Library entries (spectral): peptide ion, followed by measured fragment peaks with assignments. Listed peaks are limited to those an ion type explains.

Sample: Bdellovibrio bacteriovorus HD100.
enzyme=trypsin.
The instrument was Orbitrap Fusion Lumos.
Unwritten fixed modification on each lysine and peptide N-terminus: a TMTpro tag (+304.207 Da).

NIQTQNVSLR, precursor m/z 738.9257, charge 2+
175.12 (60)[y1] 271.18 (12)[y2-NH3] 288.20 (11)[y2] 305.21 (12)[tag ion]
358.21 (14)[y3-NH3] 375.24 (26)[y3] 391.26 (12)[a1] 419.26 (100)[b1]
474.30 (19)[y4] 504.35 (26)[a2] 532.34 (59)[b2] 571.32 (15)[y5-NH3]
588.34 (23)[y5] 660.40 (81)[b3] 716.40 (26)[y6] 729.92 (35)[parent-H2O 2+]
730.41 (75)[parent-NH3 2+] 761.45 (40)[b4] 817.45 (41)[y7] 889.50 (20)[b5]
945.51 (67)[y8] 1003.55 (38)[b6] 1058.59 (57)[y9] 1102.61 (18)[b7]
1189.65 (15)[b8] 1285.70 (12)[b9-NH3]
Certainty: 99%

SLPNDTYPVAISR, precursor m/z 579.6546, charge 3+
136.08 (23)[immonium Y] 169.13 (8)[internal PV-CO] 197.13 (5)[internal PV] 212.10 (5)[internal PN]
245.12 (3)[y2-NH3] 262.15 (3)[y2] 268.17 (9)[internal PVA] 305.21 (4)[tag ion]
321.70 (13)[y6 2+] 327.13 (16)[internal PND] 375.23 (3)[y3] 381.25 (3)[internal PVAI]
392.25 (24)[b1] 446.27 (21)[y4] 477.34 (10)[a2] 487.32 (10)[b2-H2O]
505.33 (76)[b2] 545.34 (14)[y5] 624.38 (4)[y6-H2O] 625.37 (4)[y6-NH3]
642.39 (100)[y6] 688.43 (1)[a4] 716.43 (8)[b4] 805.46 (16)[y7]
814.42 (1)[b5-NH3] 831.45 (16)[b5] 888.48 (3)[y8-H2O] 906.50 (7)[y8]
914.49 (10)[b6-H2O] 915.48 (3)[b6-NH3] 932.50 (7)[b6] 1021.53 (2)[y9]
1067.57 (2)[a7] 1095.57 (1)[b7] 1135.58 (2)[y10]
Certainty: 99%

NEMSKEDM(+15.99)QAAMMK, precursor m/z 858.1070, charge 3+
305.21 (7)[tag ion] 451.32 (28)[y1] 548.30 (7)[b2] 582.36 (27)[y2]
599.84 (5)[b5 2+] 664.36 (6)[b6 2+] 679.34 (4)[b3] 713.40 (16)[y3]
721.88 (28)[b7 2+] 784.44 (16)[y4] 836.77 (48)[parent-CH4SO 3+] 837.11 (100)[parent-CH4SO 3+ iso1]
855.48 (13)[y5] 930.46 (7)[b11 2+] 983.53 (5)[y6] 1066.56 (8)[y7-CH4SO]
1130.57 (8)[y7]
Certainty: 99%

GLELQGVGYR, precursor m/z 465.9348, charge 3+
136.08 (5)[immonium Y] 158.09 (4)[y1-NH3] 175.12 (9)[y1] 193.10 (5)[internal GY-CO]
221.09 (2)[internal GY] 242.15 (3)[internal LQ] 321.15 (5)[y2-NH3] 338.18 (3)[y2]
362.24 (23)[b1] 378.18 (9)[y3-NH3] 395.20 (26)[y3] 447.32 (11)[a2]
475.32 (44)[b2] 477.24 (1)[y4-NH3] 494.27 (9)[y4] 534.27 (4)[y5-NH3]
551.29 (67)[y5] 576.37 (15)[a3] 586.35 (1)[b3-H2O] 604.36 (100)[b3]
662.32 (22)[y6-NH3] 679.35 (26)[y6] 689.45 (3)[a4] 717.45 (13)[b4]
792.43 (4)[y7] 845.50 (1)[b5] 902.52 (2)[b6]
Certainty: 99%

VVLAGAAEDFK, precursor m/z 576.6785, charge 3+
120.08 (8)[immonium F] 201.09 (7)[internal AE] 245.08 (7)[internal ED] 404.28 (19)[b1]
451.32 (100)[y1] 503.35 (35)[b2] 598.39 (26)[y2] 616.43 (44)[b3]
687.47 (18)[b4] 713.41 (34)[y3] 744.49 (57)[b5] 815.53 (20)[b6]
842.46 (18)[y4]
Certainty: 99%

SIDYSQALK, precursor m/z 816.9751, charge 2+
305.21 (23)[tag ion] 364.25 (7)[a1] 392.25 (45)[b1] 451.32 (93)[y1]
477.33 (6)[a2] 487.31 (4)[b2-H2O] 505.33 (17)[b2] 564.40 (49)[y2]
620.36 (100)[b3] 635.44 (47)[y3] 746.47 (9)[y4-NH3] 755.42 (10)[a4]
763.50 (16)[y4] 783.42 (34)[b4] 807.97 (24)[parent-H2O 2+] 850.53 (31)[y5]
852.45 (10)[b5-H2O] 870.45 (28)[b5] 970.51 (12)[a6] 980.49 (16)[b6-H2O]
998.51 (55)[b6] 1013.59 (43)[y6] 1041.55 (8)[a7] 1051.53 (5)[b7-H2O]
1069.55 (66)[b7] 1128.62 (29)[y7] 1154.64 (5)[a8] 1182.63 (44)[b8]
1241.70 (14)[y8]
Certainty: 99%